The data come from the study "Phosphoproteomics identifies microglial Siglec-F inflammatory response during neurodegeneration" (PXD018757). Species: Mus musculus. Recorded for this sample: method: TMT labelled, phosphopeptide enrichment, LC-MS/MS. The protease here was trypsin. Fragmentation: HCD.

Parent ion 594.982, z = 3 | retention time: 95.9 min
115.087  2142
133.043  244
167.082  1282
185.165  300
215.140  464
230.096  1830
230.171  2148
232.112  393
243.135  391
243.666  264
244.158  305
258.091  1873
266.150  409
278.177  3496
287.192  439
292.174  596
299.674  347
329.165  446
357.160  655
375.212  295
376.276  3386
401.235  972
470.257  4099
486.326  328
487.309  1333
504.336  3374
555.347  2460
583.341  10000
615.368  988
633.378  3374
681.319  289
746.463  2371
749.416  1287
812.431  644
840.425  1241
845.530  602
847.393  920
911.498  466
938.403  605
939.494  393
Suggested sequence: [+229.1629]-GNS[+79.9663]LPC[+57.0215]VLEQK[+229.1629] - firm, 99%
Modifications: a TMT 6/10/11-plex tag on the N-terminus, phosphorylation on S3, carbamidomethylation on C6 and a TMT 6/10/11-plex tag on K11
Formula: C68[13C]8H130N17[15N]2O25PS
Bond coverage: 8 of 10
Source protein: Dematin (Dmtn, Q9WV69)
Location: 331-341
Protein's organism: Mus musculus
Precursor neutral mass: 1781.924 Da
Order not fixed by the main ion series: S3-L4, P5-C6
Peak identities:
m/z 376.276: y1
m/z 504.336: y2
m/z 633.378: y3
m/z 746.463: y4
m/z 845.530: y5
m/z 287.192: b1
m/z 401.235: b2
m/z 681.319: b4
m/z 938.403: b6
m/z 486.326: y2-H2O
m/z 487.309: y2-NH3
m/z 244.158: y2-NH3²⁺
m/z 615.368: y3-H2O
m/z 470.257: b3-H3PO4
m/z 583.341: b4-H3PO4
m/z 840.425: b6-H3PO4
m/z 939.494: b7-H3PO4
m/z 215.140: internal LE-CO
m/z 230.096: internal PC[+57.0215]-CO
m/z 243.135: internal LE
m/z 258.091: internal PC[+57.0215]
m/z 357.160: internal PC[+57.0215]V
m/z 133.043: Imm-C(cam)
m/z 230.171: intact tag